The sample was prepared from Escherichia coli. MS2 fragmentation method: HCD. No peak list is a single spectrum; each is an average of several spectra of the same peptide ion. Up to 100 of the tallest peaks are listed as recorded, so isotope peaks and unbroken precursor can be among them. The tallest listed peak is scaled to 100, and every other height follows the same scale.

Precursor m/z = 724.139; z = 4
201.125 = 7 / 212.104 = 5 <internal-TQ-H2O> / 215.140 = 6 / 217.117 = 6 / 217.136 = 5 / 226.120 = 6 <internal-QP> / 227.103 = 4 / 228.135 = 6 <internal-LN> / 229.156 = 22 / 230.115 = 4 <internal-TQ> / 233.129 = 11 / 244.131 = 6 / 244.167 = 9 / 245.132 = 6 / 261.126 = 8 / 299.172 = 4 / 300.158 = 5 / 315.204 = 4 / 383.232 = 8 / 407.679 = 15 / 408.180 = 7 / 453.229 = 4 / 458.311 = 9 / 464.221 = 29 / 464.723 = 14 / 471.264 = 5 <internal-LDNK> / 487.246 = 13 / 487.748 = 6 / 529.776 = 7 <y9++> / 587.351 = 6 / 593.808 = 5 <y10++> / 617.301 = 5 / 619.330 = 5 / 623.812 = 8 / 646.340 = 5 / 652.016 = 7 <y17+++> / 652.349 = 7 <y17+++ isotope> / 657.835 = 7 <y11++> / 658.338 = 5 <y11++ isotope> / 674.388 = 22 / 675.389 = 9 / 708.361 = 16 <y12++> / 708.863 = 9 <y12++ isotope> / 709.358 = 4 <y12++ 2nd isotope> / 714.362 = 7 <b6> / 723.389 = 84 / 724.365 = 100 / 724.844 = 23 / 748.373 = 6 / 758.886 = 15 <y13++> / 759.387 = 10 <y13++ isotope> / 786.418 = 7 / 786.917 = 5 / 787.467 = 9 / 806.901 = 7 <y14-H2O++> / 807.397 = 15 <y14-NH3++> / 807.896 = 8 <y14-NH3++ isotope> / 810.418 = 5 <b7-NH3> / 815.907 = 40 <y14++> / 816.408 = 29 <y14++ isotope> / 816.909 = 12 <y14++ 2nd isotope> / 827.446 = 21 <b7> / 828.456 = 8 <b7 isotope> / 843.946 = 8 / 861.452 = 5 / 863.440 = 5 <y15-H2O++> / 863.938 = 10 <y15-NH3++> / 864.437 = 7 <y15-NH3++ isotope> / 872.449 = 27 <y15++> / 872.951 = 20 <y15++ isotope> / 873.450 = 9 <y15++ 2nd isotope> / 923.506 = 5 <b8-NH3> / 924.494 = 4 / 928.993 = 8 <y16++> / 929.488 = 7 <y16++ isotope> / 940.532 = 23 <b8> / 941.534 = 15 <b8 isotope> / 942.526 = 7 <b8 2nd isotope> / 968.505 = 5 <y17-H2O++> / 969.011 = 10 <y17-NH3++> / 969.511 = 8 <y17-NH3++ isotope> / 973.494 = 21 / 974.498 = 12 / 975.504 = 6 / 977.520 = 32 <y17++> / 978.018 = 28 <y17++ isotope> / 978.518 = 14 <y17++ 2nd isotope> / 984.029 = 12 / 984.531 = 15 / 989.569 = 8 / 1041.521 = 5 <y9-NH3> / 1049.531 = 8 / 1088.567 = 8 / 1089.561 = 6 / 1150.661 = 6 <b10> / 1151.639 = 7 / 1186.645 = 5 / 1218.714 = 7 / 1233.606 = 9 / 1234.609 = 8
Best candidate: GLDNKWLIPLLNTTQQPALAEMRDR - 0.99
PTMs: none | Elemental formula: C127H209N37O38S | Monoisotopic mass: 2892.5280 Da | Explained intensity: 44% | Bond coverage: 11 of 24 | Source protein: Dipeptidyl carboxypeptidase (dcp, P24171)